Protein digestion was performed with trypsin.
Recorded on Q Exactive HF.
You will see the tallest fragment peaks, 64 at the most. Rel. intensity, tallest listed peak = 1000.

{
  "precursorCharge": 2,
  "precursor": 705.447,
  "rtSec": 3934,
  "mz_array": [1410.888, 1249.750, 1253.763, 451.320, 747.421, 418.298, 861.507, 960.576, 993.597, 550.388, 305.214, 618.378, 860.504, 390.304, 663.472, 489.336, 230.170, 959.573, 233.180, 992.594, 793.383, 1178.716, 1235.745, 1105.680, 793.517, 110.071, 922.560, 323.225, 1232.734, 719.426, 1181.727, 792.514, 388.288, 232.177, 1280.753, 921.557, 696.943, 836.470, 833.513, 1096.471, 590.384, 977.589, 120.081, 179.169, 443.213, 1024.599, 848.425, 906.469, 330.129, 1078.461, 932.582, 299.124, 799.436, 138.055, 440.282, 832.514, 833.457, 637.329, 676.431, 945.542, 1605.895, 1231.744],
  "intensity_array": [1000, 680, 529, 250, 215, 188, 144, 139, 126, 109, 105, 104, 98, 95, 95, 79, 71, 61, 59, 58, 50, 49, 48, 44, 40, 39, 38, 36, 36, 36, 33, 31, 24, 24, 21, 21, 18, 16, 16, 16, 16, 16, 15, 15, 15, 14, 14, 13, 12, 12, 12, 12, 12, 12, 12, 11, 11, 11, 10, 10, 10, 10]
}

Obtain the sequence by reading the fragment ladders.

The precursor at m/z 705.447, charge 2+, has a neutral mass of 1408.879 Da.

Starting from water plus a proton (19.018), the y series reads from the C-terminus:
y1 451.320: +432.302 = K(+304.21)
y2 550.388: +99.068 = V
y3 663.472: +113.084 = L/I
y4 792.514: +129.042 = E
y5 921.557: +129.043 = E
y6 992.594: +71.037 = A
From the last y ion up to MH+: 417.29 = L/I with the terminal +304.21

Reading from the N-terminal end, the b series starts at a proton (1.007):
b1 418.298: +417.291 = L/I with the terminal +304.21
b2 489.336: +71.038 = A
b3 618.378: +129.042 = E
b4 747.421: +129.043 = E
b5 860.504: +113.083 = L/I
b6 959.573: +99.069 = V
From the final b ion to the full peptide (MH+, water subtracted): 432.30 = K(+304.21)

The sequence assigned to this spectrum is [TMTpro]-IAEELVK[TMTpro], and its computed mass is 1408.879 Da. Note that the steps do not separate L from I.

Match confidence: confident
Interpreted peaks:
305.214	tag ion
330.129	int. AEE
390.304	a1+
418.298	b1+
443.213	int. AEEL
451.320	y1+
489.336	b2+
550.388	y2+
590.384	a3+
618.378	b3+
663.472	y3+
719.426	a4+
747.421	b4+
792.514	y4+
832.514	a5+
860.504	b5+
921.557	y5+
959.573	b6+
992.594	y6+